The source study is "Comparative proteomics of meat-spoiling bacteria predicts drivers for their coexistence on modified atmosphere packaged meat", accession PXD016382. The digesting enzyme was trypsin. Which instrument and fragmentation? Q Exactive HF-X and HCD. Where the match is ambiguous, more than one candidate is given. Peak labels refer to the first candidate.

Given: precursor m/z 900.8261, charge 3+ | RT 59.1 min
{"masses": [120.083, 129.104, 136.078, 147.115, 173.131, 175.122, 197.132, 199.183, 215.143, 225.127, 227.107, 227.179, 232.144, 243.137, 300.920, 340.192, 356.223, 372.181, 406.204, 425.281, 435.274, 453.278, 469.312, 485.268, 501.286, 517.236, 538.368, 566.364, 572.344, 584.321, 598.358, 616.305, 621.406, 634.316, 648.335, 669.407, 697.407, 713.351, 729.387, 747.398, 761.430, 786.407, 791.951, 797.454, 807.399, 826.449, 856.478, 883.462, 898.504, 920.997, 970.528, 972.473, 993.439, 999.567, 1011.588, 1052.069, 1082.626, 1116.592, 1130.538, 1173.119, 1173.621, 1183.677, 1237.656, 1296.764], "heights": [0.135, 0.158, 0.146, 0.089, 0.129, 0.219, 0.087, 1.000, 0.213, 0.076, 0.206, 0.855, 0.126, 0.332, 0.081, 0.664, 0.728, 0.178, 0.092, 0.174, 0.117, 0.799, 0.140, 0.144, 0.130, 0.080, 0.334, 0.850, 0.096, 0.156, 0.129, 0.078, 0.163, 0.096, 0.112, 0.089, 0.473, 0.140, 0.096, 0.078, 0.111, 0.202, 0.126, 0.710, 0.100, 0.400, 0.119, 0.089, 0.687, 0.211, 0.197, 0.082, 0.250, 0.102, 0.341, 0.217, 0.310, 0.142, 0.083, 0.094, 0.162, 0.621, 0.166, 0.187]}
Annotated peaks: y1 +R = 175.122 | y3 +FI = 435.274 | y4 +H = 572.344 | y6 +PQ = 797.454 | y7 +T = 898.504 | y8 +I = 1011.588 | y9 +A = 1082.626 | y10 +T = 1183.677 | y11 +I = 1296.764 | y14²⁺ +GTQ = 791.951 | y15²⁺ +E = 856.478 | y16²⁺ +E = 920.997 | y17²⁺ +V = 970.528 | y18²⁺ +Y = 1052.069 | y19²⁺ +E = 1116.592 | y20²⁺ +L = 1173.119 | y21²⁺ +E = 1237.656 | b2 +II = 227.179 | b3 +E = 356.223 | b4 +L = 469.312 | b5 +E = 598.358 | a2 = 199.183 | IT-H2O internal = 197.132 | IT internal = 215.143 | IE-H2O internal = 225.127 | IE internal = 243.137 | ELE internal = 372.181 | LEY internal = 406.204 | IELE internal = 485.268 | immonium F = 120.083 | immonium Y = 136.078 | y20²⁺ iso1 = 1173.621
Possible sequences:
1) IIELEYVEEGTQITAITPQHFIR, probability 99%
Precursor mass error: +14.6 ppm
Intensity explained: 57%
Bond coverage: 17 of 22
Protein: GTPase HflX (hflX, A0A2X0R3B1)
Location: 388-410
Stretches of unproven order: G10-Q12, P18-Q19, F21-I22